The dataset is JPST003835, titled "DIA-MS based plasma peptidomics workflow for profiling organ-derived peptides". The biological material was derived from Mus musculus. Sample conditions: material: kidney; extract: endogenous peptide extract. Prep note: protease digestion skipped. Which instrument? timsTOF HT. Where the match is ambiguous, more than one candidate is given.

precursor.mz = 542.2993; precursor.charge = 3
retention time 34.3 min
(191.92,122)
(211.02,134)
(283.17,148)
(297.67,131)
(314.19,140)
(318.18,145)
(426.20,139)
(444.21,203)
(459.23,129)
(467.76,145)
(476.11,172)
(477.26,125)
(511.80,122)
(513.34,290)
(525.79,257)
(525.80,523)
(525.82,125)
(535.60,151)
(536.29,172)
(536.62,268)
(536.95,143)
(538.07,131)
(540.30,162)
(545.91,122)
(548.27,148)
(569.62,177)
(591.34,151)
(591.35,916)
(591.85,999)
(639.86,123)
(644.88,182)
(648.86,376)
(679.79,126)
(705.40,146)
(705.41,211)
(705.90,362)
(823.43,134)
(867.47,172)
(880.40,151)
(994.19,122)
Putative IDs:
* NTLDPRGLMNPGKVL (0.90)
Molecular formula: C70H121N21O21S; Error: -0.4 ppm; Explained intensity: 25%; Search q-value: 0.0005; Stretches of unproven order: N1-T2, P5-L8, P11-L15
What each peak is:
- y6²⁺, 314.19
- b4-H2O, 426.20
- b4, 444.21
- y5, 513.34
- p-H2O³⁺, 536.29
- p-NH3³⁺, 536.62
- b10-NH3²⁺, 548.27
- y11²⁺, 591.34
- y12²⁺, 648.86
- y13²⁺, 705.40
- b8, 867.47